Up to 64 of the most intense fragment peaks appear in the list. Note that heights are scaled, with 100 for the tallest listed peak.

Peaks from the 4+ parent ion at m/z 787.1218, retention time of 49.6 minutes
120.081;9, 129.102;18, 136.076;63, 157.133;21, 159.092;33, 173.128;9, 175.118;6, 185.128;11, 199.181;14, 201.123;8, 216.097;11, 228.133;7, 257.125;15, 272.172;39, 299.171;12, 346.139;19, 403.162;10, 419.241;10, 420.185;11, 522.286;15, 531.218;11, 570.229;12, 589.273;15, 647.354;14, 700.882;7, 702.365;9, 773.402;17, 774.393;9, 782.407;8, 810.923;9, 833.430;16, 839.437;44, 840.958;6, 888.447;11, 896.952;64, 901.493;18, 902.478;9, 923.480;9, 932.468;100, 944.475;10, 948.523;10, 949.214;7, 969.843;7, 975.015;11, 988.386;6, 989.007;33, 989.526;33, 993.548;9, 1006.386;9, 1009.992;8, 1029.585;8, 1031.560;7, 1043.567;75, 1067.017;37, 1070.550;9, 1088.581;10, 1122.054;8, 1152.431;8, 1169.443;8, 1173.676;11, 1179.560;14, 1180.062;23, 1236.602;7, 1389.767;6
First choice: EGWNTSIDCYLADGGYEELKKALGMEPR
Certainty: near certain, 99%
Other contenders: n/a
Modified residues: none
Molecular formula: C137H209N35O46S2
Calculated mass: 3144.4532 Da
Cleavages seen: 17 of 27
Taxon: Akkermansia muciniphila
Residues whose order the peaks leave open: E1-I7, E17-L19, G24-E26
Ions assigned:
932.468  y17(2+)
896.952  y16(2+)
136.076  Y immonium
839.437  y15(2+)
272.172  y2
159.092  W immonium
989.007  y18(2+)
1180.062  y21(2+) isotope
157.133  internal-LA-CO
901.493  y8
773.402  y7
589.273  y5
1179.560  y21(2+)
570.229  b5-H2O
216.097  internal-NT
185.128  internal-LA
888.447  y16-NH3(2+)
1070.550  y19(2+)
923.480  y17-H2O(2+)
1006.386  b9
173.128  internal-SI-CO
810.923  y14(2+)
702.365  y6
201.123  internal-SI
1122.054  y20(2+)
1029.585  y9
1152.431  b10-NH3
1169.443  b10
782.407  y13(2+)
700.882  y12(2+)
988.386  b9-H2O
175.118  y1

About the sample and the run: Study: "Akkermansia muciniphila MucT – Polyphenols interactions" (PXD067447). Taxon: Akkermansia muciniphila ATCC BAA-835. Recorded for this sample: strain: MucT (ATCC BAA-835); material: cells; medium: basal medium; treatment: vehicle control; time: 21 h. Protein digestion was performed with trypsin. How were the spectra acquired? On Orbitrap Exploris 480, using HCD.